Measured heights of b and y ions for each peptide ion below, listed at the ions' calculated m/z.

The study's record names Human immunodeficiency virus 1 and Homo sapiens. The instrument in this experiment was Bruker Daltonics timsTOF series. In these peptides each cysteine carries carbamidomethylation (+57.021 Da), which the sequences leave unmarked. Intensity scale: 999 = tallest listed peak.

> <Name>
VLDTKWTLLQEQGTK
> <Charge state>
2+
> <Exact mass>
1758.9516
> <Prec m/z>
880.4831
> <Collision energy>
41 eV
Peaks
305.182 462 <y3>;
328.187 775 <b3>;
429.234 522 <b4>;
557.329 910 <b5>;
690.342 835 <y6>;
743.409 373 <b6>;
803.426 462 <y7>;
844.456 462 <b7>;
916.510 999 <y8>;
1017.557 373 <y9>;
1070.625 432 <b9>;
1203.637 313 <y10>;
1331.732 403 <y11>

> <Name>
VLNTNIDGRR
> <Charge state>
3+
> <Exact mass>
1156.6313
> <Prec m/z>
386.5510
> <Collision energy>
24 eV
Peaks
365.701 530 <y6++>;
388.242 223 <y3>;
416.225 396 <y7++>;
473.247 480 <y8++>;
503.268 190 <y4>;
529.789 999 <y9++>;
616.353 290 <y5>;
730.395 123 <y6>

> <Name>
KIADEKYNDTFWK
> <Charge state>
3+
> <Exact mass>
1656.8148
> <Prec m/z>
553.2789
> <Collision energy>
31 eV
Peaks
333.192 722 <y2>;
424.729 865 <b7++>;
428.250 303 <b4>;
480.261 874 <y3>;
539.264 508 <b9++>;
551.272 518 <y8++>;
557.293 223 <b5>;
581.308 259 <y4>;
589.788 446 <b10++>;
615.793 392 <y9++>;
663.322 999 <b11++>;
673.307 392 <y10++>;
685.388 330 <b6>;
696.335 339 <y5>;
708.825 839 <y11++>;
765.367 633 <y12++>;
810.378 508 <y6>;
973.441 455 <y7>;
1101.536 294 <y8>;
1325.637 410 <b11>

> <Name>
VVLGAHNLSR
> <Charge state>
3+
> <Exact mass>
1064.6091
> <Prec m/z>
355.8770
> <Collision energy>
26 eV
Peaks
313.672 466 <y5++>;
349.191 525 <y6++>;
375.235 999 <y3>;
377.701 570 <y7++>;
434.243 703 <y8++>;
489.278 548 <y4>;
626.337 481 <y5>;
697.374 340 <y6>;
754.395 318 <y7>;
867.480 274 <y8>

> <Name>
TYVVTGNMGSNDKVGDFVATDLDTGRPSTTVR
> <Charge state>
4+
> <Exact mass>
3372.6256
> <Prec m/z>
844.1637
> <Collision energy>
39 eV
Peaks
265.118 558 <b2>;
364.187 709 <b3>;
487.773 534 <y9++>;
545.286 453 <y10++>;
564.303 779 <b5>;
601.828 581 <y11++>;
659.341 407 <y12++>;
684.317 314 <b13++>;
709.865 407 <y13++>;
733.851 569 <b14++>;
735.367 651 <b7>;
745.384 441 <y14++>;
794.918 383 <y15++>;
868.452 674 <y16++>;
873.490 383 <y8>;
923.429 314 <b9>;
925.966 999 <y17++>;
954.477 604 <y18++>;
1004.011 558 <y19++>;
1010.461 779 <b10>;
1086.499 314 <b21++>;
1125.572 453 <y21++>;
1202.649 314 <y11>;
1226.109 465 <y23++>

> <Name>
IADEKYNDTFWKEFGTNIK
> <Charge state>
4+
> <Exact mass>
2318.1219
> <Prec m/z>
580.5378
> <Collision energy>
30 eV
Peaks
468.761 749 <y8++>;
475.287 843 <y4>;
532.309 531 <y5>;
561.801 765 <y9++>;
635.335 687 <y10++>;
679.377 562 <y6>;
685.859 656 <y11++>;
692.314 749 <b11++>;
800.394 843 <y13++>;
808.420 843 <y7>;
881.925 999 <y14++>;
936.515 578 <y8>;
945.973 671 <y15++>;
1030.473 578 <b17++>;
1068.008 578 <y17++>

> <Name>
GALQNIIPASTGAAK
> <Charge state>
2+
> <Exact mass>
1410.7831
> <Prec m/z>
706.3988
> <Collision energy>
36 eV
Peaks
218.150 106 <y2>;
242.150 166 <b3>;
346.208 194 <y4>;
370.208 162 <b4>;
484.251 287 <b5>;
534.288 208 <y6>;
597.336 495 <b6>;
702.378 999 <y8>;
710.420 236 <b7>;
815.462 361 <y9>;
928.546 171 <y10>;
1042.589 153 <y11>;
1170.648 116 <y12>

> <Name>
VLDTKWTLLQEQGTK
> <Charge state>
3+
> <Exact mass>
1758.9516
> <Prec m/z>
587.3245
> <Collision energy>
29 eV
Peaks
213.160 739 <b2>;
372.208 782 <b6++>;
402.217 565 <y7++>;
433.241 420 <y4>;
562.283 970 <y5>;
599.845 449 <b10++>;
666.370 825 <y11++>;
690.342 999 <y6>;
716.893 825 <y12++>;
774.407 869 <y13++>;
803.426 608 <y7>;
830.949 999 <y14++>;
844.456 608 <b7>;
957.540 652 <b8>;
1017.557 608 <y9>;
1203.637 405 <y10>

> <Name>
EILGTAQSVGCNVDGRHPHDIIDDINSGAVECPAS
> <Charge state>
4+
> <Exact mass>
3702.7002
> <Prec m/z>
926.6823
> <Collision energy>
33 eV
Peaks
243.134 596 <b2>;
274.140 628 <y3>;
356.218 918 <b3>;
434.170 838 <y4>;
514.287 564 <b5>;
563.213 580 <y5>;
585.324 950 <b6>;
713.383 515 <b7>;
733.319 628 <y7>;
790.340 612 <y8>;
1072.500 999 <b20++>;
1521.720 628 <b29++>

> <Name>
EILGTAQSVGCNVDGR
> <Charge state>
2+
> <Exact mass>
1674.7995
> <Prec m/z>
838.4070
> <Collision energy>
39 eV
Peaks
232.140 760 <y2>;
243.134 772 <b2>;
347.167 477 <y3>;
356.218 375 <b3>;
413.239 556 <b4>;
446.236 511 <y4>;
514.287 726 <b5>;
560.279 375 <y5>;
585.324 340 <b6>;
713.383 295 <b7>;
720.309 397 <y6>;
777.331 590 <y7>;
800.415 568 <b8>;
876.399 999 <y8>;
899.483 363 <b9>;
956.505 375 <b10>;
963.431 568 <y9>;
1091.490 409 <y10>;
1116.535 329 <b11>;
1162.527 874 <y11>;
1230.578 329 <b12>

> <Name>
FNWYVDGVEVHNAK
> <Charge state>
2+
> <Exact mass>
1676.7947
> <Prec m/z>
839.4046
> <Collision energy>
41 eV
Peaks
218.150 112 <y2>;
262.119 466 <b2>;
332.193 116 <y3>;
448.198 550 <b3>;
469.252 588 <y4>;
568.320 200 <y5>;
611.261 320 <b4>;
697.363 418 <y6>;
710.330 112 <b5>;
796.431 367 <y7>;
825.357 119 <b6>;
853.453 340 <y8>;
882.378 126 <b7>;
968.480 999 <y9>;
981.446 126 <b8>;
1067.548 578 <y10>;
1110.489 156 <b9>;
1209.557 126 <b10>;
1230.611 649 <y11>;
1416.691 126 <y12>

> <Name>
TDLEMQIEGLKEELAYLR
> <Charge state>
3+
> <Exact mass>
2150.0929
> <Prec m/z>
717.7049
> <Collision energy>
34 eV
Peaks
217.082 833 <b2>;
330.166 289 <b3>;
451.266 455 <y3>;
459.209 621 <b4>;
511.287 233 <y8++>;
522.303 511 <y4>;
567.830 400 <y9++>;
590.249 777 <b5>;
596.340 999 <y10++>;
629.821 344 <b11++>;
635.388 533 <y5>;
660.862 389 <y11++>;
717.404 755 <y12++>;
718.308 344 <b6>;
758.864 566 <b13++>;
764.430 322 <y6>;
781.433 744 <y13++>;
815.406 389 <b14++>;
831.392 477 <b7>;
846.953 955 <y14++>;
893.473 377 <y7>;
911.474 555 <y15++>;
960.434 389 <b8>;
968.016 788 <y16++>;
1021.568 300 <y8>;
1025.530 366 <y17++>;
1191.673 377 <y10>

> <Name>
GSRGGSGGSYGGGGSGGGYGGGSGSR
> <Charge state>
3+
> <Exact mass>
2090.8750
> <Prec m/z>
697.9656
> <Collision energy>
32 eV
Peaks
289.138 140 <y7++>;
319.172 174 <y3>;
358.183 115 <b4>;
370.670 344 <y8++>;
406.204 157 <y4>;
415.205 187 <b5>;
427.691 306 <y10++>;
433.691 293 <b10++>;
456.202 472 <y11++>;
462.202 196 <b11++>;
463.226 157 <y5>;
490.713 174 <b12++>;
499.718 213 <y12++>;
502.237 123 <b6>;
519.223 523 <b13++>;
520.247 302 <y6>;
528.229 378 <y13++>;
547.734 638 <b14++>;
556.739 221 <y14++>;
559.258 259 <b7>;
577.269 999 <y7>;
585.250 417 <y15++>;
591.250 357 <b15++>;
613.761 523 <y16++>;
616.280 268 <b8>;
619.761 234 <b16++>;
648.272 238 <b17++>;
676.782 264 <b18++>;
695.293 179 <y17++>;
703.312 298 <b9>;
738.809 179 <y18++>;
740.332 387 <y8>;
758.314 463 <b19++>;
786.825 247 <b20++>;
797.354 132 <y9>;
815.335 179 <b21++>;
843.846 157 <b22++>;
854.375 485 <y10>;
866.375 582 <b10>;
887.362 285 <b23++>;
911.397 434 <y11>;
923.397 336 <b11>;
959.389 187 <b25++>;
980.418 140 <b12>;
998.429 247 <y12>;
1037.439 157 <b13>;
1055.450 136 <y13>;
1094.461 166 <b14>;
1112.472 221 <y14>;
1169.493 106 <y15>;
1181.493 119 <b15>;
1226.515 111 <y16>;
1238.515 102 <b16>;
1352.557 327 <b18>

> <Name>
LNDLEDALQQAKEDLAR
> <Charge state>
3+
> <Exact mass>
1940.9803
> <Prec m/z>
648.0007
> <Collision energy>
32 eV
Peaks
228.134 262 <b2>;
246.156 167 <y2>;
343.161 164 <b3>;
359.240 136 <y3>;
366.206 126 <y6++>;
401.725 123 <y7++>;
456.245 130 <b4>;
465.754 143 <y8++>;
474.267 228 <y4>;
529.783 249 <y9++>;
585.288 102 <b5>;
586.325 447 <y10++>;
603.310 181 <y5>;
621.844 133 <y11++>;
670.346 150 <b12++>;
679.357 999 <y12++>;
700.315 218 <b6>;
731.405 225 <y6>;
734.868 232 <b13++>;
743.878 879 <y13++>;
800.420 341 <y14++>;
802.442 211 <y7>;
848.923 119 <b15++>;
857.934 750 <y15++>;
884.442 143 <b16++>;
914.955 433 <y16++>;
930.500 256 <y8>;
1012.495 140 <b9>;
1058.559 147 <y9>;
1171.643 174 <y10>;
1242.680 211 <y11>